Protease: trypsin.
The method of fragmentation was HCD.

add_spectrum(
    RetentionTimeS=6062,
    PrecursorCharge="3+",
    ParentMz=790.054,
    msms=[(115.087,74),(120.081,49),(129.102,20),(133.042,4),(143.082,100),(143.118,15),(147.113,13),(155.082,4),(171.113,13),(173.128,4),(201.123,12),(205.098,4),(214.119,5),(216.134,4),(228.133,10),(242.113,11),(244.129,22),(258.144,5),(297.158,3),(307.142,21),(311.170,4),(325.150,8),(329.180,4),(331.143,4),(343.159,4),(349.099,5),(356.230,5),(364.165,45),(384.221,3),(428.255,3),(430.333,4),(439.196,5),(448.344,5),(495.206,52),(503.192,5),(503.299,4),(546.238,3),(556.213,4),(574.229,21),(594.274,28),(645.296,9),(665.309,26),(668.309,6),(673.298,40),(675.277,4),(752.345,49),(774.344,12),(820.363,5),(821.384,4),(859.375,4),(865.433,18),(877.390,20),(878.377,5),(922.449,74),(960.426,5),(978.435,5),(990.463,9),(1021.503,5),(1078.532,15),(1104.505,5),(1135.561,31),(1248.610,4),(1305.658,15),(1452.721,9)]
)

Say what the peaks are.
a1: 115.087
imm(F): 120.081
y1-H2O: 129.102
imm(C(cam)): 133.042
b1: 143.082
AV-CO internal: 143.118
y1: 147.113
PG internal: 155.082
AV internal: 171.113
LS-CO internal: 173.128
LS internal: 201.123
FG internal: 205.098
GGV internal: 214.119
a2: 216.134
GLG internal: 228.133
PGS internal: 242.113
b2: 244.129
GLS internal: 258.144
y2: 307.142
GLSA internal: 329.180
C(+57.02)AV internal: 331.143
TPGS internal: 343.159
MGC(+57.02) internal: 349.099
y3: 364.165
y4: 495.206
PGSTC(+57.02) internal: 503.192
PGSTC(+57.02)A internal: 574.229
y5: 594.274
y6: 665.309
y7: 752.345
y8: 865.433
y9: 922.449
y10: 1021.503
y11: 1078.532
y12: 1135.561
y14: 1305.658
y15: 1452.721

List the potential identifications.
1. (+43.01)-VTPGSTC(+57.02)AVFGLGGVGLSAVMGC(+57.02)K, 99%

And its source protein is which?
All-trans-retinol dehydrogenase [NAD(+)] ADH4 (ADH4, P08319), residues 195 to 218 (other genes whose proteins hold it: 1).

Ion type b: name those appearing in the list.
b1 and b2.

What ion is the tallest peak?
The peak at m/z 143.082 is the ion b1, which here means the first residue (V), charge 1+.

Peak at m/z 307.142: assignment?
The signal at m/z 307.142 is annotated y2: the last 2 residues (CK), charge 1+.